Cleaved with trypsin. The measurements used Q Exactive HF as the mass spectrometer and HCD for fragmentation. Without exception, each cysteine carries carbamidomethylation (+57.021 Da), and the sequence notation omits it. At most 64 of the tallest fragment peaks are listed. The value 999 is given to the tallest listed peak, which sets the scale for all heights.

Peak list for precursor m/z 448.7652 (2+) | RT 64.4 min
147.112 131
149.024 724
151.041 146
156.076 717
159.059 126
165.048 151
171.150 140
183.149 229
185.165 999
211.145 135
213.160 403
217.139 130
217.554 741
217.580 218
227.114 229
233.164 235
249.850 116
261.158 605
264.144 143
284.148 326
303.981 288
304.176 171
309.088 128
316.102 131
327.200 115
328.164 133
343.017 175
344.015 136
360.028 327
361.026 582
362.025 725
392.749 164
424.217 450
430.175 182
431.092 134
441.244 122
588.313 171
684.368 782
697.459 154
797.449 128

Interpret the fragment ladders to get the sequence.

A precursor at m/z 448.7652 with charge 2+ means a neutral mass of 895.516 Da.

Reading from the C-terminal end, the y series starts at water plus a proton (19.018):
y1 147.112: +128.094 = K
y2 261.158: +114.046 = N
y3 424.217: +163.059 = Y
y5 684.368: +260.151 = a gap that fits F + L/I (order open)
y6 797.449: +113.081 = L/I
Beyond the last y ion, up to the whole peptide (MH+): 99.07 = V

From these steps alone: VL(260.151 Da)YNK. L is written for L/I.

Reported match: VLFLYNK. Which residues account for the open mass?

FL accounts for the 260.151 gap (calc. 260.152).
The whole peptide comes to 895.517 Da, against 895.516 measured.

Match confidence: 0.95
Assignments: y1 at 147.112; a2 at 185.165; b2 at 213.160; y2 at 261.158; y3 at 424.217; y5 at 684.368; y6 at 797.449